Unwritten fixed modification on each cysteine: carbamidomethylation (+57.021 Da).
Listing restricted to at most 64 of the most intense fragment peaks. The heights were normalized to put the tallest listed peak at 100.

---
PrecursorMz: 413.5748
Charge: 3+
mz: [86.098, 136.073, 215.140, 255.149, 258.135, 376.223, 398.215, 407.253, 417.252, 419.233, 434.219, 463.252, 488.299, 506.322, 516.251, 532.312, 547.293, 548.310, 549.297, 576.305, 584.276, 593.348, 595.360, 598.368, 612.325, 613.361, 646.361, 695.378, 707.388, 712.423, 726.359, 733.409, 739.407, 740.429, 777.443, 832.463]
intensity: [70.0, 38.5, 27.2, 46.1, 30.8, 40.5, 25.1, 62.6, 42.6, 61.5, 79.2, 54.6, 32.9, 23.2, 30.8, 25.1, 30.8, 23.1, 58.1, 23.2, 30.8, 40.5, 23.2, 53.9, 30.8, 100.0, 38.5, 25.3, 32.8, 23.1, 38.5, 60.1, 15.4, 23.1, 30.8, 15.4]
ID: RLHVSNIPFR [99%]
Error: -1.5 ppm; Share of listed intensity explained: 33%; Bonds covered: 5 of 9; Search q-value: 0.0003; Neutral mass: 1237.703 Da
Peak labels: L/I immonium (86.098) | b3 (407.253) | y3 (419.233) | y6 (733.409) | b5 (593.348) | y5 (646.361) | b4-H2O (488.299) | b6 (707.388) | y4 (532.312) | b4 (506.322) | y7 (832.463)

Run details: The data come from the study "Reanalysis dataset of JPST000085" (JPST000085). The biological material was derived from Homo sapiens. Proteolysis: trypsin. The experiment used TripleTOF 5600 as its mass spectrometer.